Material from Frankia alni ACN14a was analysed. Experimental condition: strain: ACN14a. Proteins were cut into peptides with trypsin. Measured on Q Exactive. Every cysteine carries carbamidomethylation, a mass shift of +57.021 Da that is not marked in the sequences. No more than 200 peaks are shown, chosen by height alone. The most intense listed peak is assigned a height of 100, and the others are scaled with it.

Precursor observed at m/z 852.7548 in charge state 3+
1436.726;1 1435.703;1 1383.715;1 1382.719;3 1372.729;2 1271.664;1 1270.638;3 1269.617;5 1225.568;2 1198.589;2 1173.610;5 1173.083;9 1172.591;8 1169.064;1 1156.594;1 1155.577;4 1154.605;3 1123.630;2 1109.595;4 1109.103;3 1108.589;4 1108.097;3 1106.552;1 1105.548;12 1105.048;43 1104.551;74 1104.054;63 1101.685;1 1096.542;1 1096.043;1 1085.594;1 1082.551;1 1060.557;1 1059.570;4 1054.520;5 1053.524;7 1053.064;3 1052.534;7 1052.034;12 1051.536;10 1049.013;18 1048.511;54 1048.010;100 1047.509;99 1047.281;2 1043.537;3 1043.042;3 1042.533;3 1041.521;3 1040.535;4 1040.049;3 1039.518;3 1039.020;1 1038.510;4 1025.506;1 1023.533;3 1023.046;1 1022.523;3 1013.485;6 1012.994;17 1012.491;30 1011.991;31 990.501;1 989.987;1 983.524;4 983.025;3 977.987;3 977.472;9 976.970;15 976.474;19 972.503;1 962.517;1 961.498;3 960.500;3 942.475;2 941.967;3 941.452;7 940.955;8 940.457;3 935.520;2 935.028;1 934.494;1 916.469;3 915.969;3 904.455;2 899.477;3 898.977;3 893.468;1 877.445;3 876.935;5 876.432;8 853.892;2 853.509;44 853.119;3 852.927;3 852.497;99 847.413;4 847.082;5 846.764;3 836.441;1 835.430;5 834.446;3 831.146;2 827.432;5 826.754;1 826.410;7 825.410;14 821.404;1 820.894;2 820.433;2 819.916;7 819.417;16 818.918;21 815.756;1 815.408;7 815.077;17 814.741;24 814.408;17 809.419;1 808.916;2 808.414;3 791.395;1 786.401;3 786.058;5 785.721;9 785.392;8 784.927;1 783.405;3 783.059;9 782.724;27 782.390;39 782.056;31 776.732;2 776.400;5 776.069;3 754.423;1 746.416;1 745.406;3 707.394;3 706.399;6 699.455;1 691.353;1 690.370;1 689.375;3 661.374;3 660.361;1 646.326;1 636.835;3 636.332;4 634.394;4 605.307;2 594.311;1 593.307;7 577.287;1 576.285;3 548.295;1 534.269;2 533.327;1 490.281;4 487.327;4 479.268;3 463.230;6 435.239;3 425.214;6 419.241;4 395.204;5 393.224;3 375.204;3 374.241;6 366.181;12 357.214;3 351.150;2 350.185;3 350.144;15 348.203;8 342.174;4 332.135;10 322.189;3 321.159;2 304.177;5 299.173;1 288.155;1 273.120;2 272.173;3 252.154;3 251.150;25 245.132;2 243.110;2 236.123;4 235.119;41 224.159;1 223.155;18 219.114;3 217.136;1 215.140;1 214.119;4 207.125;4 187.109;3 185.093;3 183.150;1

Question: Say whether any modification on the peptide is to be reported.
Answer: No, none to report.

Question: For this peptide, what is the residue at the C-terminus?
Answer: Arginine, i.e. R.

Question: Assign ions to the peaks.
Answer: a_2 185.093 | int. PH-CO 207.125 | int. AAA 214.119 | int. HL-CO 223.155 | int. HL-CO M+1 224.159 | int. PH 235.119 | int. PH M+1 236.123 | int. HL 251.150 | int. HL M+1 252.154 | y_2-NH3 321.159 | int. HLA 322.189 | b_3-H2O 332.135 | int. PHL 348.203 | b_3 350.144 | b_3 M+1 351.150 | int. HLAA 393.224 | int. PHLA 419.241 | y_3 425.214 | a_4 435.239 | b_4 463.230 | int. PHLAA 490.281 | b_5 534.269 | b_6 605.307 | y_22^3+ 782.056 | y_22^3+ M+1 782.390 | y_22^3+ M+2 782.724 | y_22^3+ M+3 783.059 | y_14^2+ 783.405 | y_23^3+ 814.408 | y_23^3+ M+1 814.741 | y_23^3+ M+2 815.077 | y_23^3+ M+3 815.408 | y_15^2+ 818.918 | y_15^2+ M+1 819.417 | y_15^2+ M+2 819.916 | y_7 825.410 | y_7 M+1 826.410 | prec-NH3^3+ 847.082 | prec-NH3^3+ M+1 847.413 | y_16^2+ 876.432 | y_16^2+ M+1 876.935 | y_17^2+ 940.955 | y_17^2+ M+1 941.452 | y_18^2+ 976.474 | y_18^2+ M+1 976.970 | y_18^2+ M+2 977.472 | y_19^2+ 1011.991 | y_19^2+ M+1 1012.491 | y_19^2+ M+2 1012.994 | y_20-H2O^2+ 1038.510 | y_20-H2O^2+ M+1 1039.020 | y_20-H2O^2+ M+2 1039.518 | y_20^2+ 1047.509 | y_20^2+ M+1 1048.010 | y_20^2+ M+2 1048.511 | y_20^2+ M+3 1049.013 | y_9 1053.524 | y_9 M+1 1054.520 | y_21^2+ 1104.054 | y_21^2+ M+1 1104.551 | y_21^2+ M+2 1105.048 | y_21^2+ M+3 1105.548 | y_22^2+ 1172.591 | y_22^2+ M+1 1173.083 | y_11 1225.568

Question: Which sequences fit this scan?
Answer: DPHLAAAEDALARGDIDTAVESYR 90%